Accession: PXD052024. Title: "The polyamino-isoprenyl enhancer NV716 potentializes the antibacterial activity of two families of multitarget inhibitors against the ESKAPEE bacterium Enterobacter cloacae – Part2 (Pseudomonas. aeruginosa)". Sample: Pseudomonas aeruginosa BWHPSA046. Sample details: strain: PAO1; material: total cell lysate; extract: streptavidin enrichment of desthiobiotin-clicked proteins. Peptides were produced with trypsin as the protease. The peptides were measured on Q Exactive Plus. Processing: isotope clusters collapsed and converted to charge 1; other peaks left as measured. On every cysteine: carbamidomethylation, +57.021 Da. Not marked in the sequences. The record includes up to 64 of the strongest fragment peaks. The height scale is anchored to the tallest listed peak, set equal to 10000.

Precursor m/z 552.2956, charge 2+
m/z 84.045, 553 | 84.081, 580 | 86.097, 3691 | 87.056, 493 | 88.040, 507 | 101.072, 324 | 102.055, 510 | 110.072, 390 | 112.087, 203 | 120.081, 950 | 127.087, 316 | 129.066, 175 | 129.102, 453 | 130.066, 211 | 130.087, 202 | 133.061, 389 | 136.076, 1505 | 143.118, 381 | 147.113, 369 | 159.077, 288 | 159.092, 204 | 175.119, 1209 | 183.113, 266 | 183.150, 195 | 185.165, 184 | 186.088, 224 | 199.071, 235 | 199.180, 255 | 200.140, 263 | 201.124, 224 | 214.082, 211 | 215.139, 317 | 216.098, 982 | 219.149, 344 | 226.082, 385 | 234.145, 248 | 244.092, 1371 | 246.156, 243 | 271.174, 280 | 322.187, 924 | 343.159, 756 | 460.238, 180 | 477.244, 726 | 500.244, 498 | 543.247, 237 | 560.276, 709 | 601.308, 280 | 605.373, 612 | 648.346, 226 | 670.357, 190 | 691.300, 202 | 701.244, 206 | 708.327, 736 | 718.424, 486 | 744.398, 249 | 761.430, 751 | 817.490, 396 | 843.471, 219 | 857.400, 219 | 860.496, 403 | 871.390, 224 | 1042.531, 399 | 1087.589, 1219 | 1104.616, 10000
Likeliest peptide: NEVIK(carb)GWSK 90%
Modifications: carbamylation on K5
Chemical formula: C49H78N14O15
Theoretical neutral mass: 1102.5771 Da
Backbone bonds with an ion: 6 of 8
Residues the ladder does not order: N1-E2, G6-W7
Peaks accounted for: 84.045 = E-H2O immonium | 84.081 = K-NH3 immonium | 86.097 = L/I immonium | 87.056 = a1 | 102.055 = E immonium | 129.102 = y1-H2O | 130.087 = y1-NH3 | 147.113 = y1 | 159.092 = W immonium | 216.098 = a2 | 226.082 = b2-H2O | 234.145 = y2 | 244.092 = b2 | 343.159 = b3 | 477.244 = y4 | 648.346 = y5 | 744.398 = y6-NH3 | 761.430 = y6 | 843.471 = y7-NH3 | 860.496 = y7